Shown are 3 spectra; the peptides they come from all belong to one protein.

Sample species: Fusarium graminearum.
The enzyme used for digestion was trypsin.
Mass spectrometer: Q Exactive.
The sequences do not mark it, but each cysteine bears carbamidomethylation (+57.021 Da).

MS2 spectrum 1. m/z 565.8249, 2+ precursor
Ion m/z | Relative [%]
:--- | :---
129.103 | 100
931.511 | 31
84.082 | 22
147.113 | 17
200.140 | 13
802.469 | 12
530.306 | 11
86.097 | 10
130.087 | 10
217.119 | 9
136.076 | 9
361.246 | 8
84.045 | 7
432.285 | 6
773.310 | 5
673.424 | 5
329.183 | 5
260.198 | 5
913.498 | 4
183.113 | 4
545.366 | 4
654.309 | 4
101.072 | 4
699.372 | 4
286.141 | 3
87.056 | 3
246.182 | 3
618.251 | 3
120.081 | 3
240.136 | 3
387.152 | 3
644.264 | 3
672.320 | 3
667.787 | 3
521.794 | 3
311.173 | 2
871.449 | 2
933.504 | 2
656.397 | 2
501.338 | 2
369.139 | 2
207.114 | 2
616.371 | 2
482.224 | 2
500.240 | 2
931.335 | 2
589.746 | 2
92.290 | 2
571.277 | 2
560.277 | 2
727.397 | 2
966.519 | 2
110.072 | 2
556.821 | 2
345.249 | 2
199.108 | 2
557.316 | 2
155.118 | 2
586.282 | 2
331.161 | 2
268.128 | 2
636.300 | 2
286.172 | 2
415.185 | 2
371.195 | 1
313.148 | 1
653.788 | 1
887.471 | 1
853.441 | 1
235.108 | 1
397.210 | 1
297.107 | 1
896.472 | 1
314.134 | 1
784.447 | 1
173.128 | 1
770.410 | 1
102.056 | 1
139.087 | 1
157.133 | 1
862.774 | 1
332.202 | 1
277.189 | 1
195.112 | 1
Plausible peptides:
#1 AKEEQLATLK	0.99
Marked peaks: immonium E-H2O at 84.045; immonium K-NH3 at 84.082; immonium L/I at 86.097; immonium Q at 101.072; immonium E at 102.056; y1-H2O at 129.103; y1-NH3 at 130.087; y1 at 147.113; b2-NH3 at 183.113; b2 at 200.140; y2 at 260.198; b3-H2O at 311.173; b3 at 329.183; y3 at 361.246; internal EEQ-H2O at 369.139; internal EQL at 371.195; internal EEQ at 387.152; y4 at 432.285; internal EEQL at 500.240; y9-NH3++ at 521.794; y9++ at 530.306; y5 at 545.366; precursor-H2O++ at 556.821; precursor-NH3++ at 557.316; b5 at 586.282; y6-NH3 at 656.397; y6 at 673.424; b6 at 699.372; b7 at 770.410; y7 at 802.469; b8-H2O at 853.441; b8 at 871.449; y8-H2O at 913.498; y8 at 931.511; b9-H2O at 966.519

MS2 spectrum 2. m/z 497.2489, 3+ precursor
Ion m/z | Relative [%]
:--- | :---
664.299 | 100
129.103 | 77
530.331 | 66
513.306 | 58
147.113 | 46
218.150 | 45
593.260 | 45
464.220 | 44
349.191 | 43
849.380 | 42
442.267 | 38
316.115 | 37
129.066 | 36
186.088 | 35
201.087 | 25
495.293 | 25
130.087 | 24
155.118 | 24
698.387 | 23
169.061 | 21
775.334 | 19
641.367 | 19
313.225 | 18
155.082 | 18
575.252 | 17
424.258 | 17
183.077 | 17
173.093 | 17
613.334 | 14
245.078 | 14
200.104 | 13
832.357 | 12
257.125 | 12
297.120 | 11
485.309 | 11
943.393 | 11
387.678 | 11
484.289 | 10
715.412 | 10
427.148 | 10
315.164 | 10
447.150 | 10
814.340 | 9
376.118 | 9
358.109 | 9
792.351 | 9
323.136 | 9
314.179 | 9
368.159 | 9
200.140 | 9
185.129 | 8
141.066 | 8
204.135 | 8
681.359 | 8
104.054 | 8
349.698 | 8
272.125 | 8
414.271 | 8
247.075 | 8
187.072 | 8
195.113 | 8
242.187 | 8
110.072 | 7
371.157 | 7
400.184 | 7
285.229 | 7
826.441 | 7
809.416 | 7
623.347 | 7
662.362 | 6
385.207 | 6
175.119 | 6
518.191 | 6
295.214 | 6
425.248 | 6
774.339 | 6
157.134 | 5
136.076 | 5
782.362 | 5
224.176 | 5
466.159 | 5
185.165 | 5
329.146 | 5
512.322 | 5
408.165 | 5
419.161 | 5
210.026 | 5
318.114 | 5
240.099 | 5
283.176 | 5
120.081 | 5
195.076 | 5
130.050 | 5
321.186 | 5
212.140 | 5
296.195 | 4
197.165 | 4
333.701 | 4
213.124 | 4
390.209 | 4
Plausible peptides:
#1 KLAEAQGQAEDMAK	0.99
Marked peaks: immonium M at 104.054; y1-H2O at 129.103; y1-NH3 at 130.087; y1 at 147.113; internal LA-CO at 157.134; internal AE-CO at 173.093; internal AE-H2O at 183.077; internal LA at 185.129; internal QG at 186.088; internal AQ at 200.104; y2-H2O at 200.140; internal AE at 201.087; b4-NH3++ at 213.124; y2 at 218.150; b2-H2O at 224.176; b2 at 242.187; internal ED at 245.078; internal DM at 247.075; internal AQG at 257.125; internal AEA at 272.125; a3 at 285.229; b3-H2O at 295.214; b3-NH3 at 296.195; b3 at 313.225; internal AED at 316.115; internal DMA at 318.114; b6++ at 321.186; internal EAQ at 329.146; y3 at 349.191; b7++ at 349.698; internal EDM-H2O at 358.109; internal EDM at 376.118; internal LAEA at 385.207; y7-H2O++ at 387.678; internal AEAQ at 400.184; a4 at 414.271; b4-H2O at 424.258; b4 at 442.267; y4 at 464.220; a5 at 485.309; b5-H2O at 495.293; b5 at 513.306; y5-H2O at 575.252; y5 at 593.260; b6-H2O at 623.347; b6 at 641.367; y6 at 664.299; b7-NH3 at 681.359; b7 at 698.387; y7-H2O at 774.339; y7-NH3 at 775.334; y7 at 792.351; b8-NH3 at 809.416; b8 at 826.441; y8-NH3 at 832.357; y8 at 849.380

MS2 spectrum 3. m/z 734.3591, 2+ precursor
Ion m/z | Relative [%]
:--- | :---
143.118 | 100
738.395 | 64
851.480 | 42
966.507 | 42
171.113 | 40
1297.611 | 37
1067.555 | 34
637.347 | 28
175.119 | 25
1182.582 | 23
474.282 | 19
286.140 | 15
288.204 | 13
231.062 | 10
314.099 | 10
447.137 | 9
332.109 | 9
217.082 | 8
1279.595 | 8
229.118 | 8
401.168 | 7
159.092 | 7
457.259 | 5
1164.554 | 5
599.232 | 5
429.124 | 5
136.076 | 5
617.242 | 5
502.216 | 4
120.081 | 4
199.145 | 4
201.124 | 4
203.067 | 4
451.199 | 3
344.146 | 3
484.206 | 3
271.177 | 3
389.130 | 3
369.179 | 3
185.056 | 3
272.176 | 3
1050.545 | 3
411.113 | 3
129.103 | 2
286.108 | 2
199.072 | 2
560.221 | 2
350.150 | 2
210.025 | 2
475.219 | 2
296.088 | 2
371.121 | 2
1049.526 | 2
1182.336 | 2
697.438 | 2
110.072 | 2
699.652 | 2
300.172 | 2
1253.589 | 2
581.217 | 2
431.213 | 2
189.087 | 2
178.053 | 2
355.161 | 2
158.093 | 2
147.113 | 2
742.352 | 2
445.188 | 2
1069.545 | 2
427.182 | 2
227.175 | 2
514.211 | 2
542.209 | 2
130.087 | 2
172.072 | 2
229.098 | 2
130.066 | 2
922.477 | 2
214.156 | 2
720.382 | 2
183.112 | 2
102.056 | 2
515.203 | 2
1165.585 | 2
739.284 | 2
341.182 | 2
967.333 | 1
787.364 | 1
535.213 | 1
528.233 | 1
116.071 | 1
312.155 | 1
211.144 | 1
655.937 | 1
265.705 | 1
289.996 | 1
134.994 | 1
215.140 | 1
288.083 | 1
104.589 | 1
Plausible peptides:
#1 GLDDTDITYWLR	0.99
Marked peaks: immonium Y at 136.076; a2 at 143.118; y1-NH3 at 158.093; immonium W at 159.092; b2 at 171.113; y1 at 175.119; internal DT-CO at 189.087; internal DT-H2O at 199.072; internal LD-CO at 201.124; internal DD-CO at 203.067; internal IT at 215.140; internal DT at 217.082; internal LD at 229.118; internal DD at 231.062; y2-NH3 at 271.177; internal WL-CO at 272.176; b3 at 286.140; y2 at 288.204; internal WL at 300.172; internal DDT-H2O at 314.099; internal DDT at 332.109; internal LDD at 344.146; internal YW at 350.150; b4 at 401.168; internal TDIT at 431.213; internal DDTD at 447.137; internal TYW at 451.199; y3-NH3 at 457.259; y3 at 474.282; b5-H2O at 484.206; b5 at 502.216; b6-H2O at 599.232; b6 at 617.242; y4 at 637.347; y5-H2O at 720.382; y5 at 738.395; y6 at 851.480; y7 at 966.507; y8 at 1067.555; y9 at 1182.582; y10-H2O at 1279.595; y10 at 1297.611

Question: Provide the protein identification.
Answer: Protein AF-9 homolog (YAF9, Q4I7S1, Gibberella zeae).

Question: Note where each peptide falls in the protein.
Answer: GLDDTDITYWLR (53-64), KLAEAQGQAEDMAK (226-239), AKEEQLATLK (247-256).

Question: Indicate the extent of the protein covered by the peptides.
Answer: Coverage = 36/268 residues = 13%.